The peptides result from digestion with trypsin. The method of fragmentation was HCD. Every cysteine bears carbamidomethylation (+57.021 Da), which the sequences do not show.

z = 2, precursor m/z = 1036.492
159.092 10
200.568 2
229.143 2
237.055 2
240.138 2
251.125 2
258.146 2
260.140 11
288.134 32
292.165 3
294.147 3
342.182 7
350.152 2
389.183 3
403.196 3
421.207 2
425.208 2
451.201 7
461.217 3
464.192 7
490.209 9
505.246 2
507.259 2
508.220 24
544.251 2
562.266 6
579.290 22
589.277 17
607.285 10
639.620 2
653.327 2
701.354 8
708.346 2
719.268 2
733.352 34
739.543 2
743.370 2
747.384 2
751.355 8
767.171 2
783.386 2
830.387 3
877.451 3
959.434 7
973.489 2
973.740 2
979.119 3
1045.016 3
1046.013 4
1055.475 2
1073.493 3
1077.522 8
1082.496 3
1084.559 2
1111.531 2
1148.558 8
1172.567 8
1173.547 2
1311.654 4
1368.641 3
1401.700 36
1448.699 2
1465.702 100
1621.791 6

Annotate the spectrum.
y2 +M[+15.9949]K (294.15), y4 +NV (507.26), y7 +QLE (877.45), y9 +AE (1077.52), y10 +A (1148.56), y12 +GY (1368.64), y13 +P (1465.70), y13^2+ (733.35), y15 +GV (1621.79), b2 +TW (288.13), b3 +Y (451.20), b4 +G (508.22), b5 +V (607.29), y10-CH4SO (1084.56), y13-CH4SO (1401.70), y13-CH4SO^2+ (701.35), b4-H2O (490.21), b5-H2O (589.28), a2 (260.14), a5 (579.29), internal WY (350.15), internal PGYA (389.18), imm W (159.09)

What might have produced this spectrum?
TWYGVPGYAAEQLENVM[+15.9949]K, very high

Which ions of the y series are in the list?
y2, y4, y7, y9, y10, y12, y13 and y15.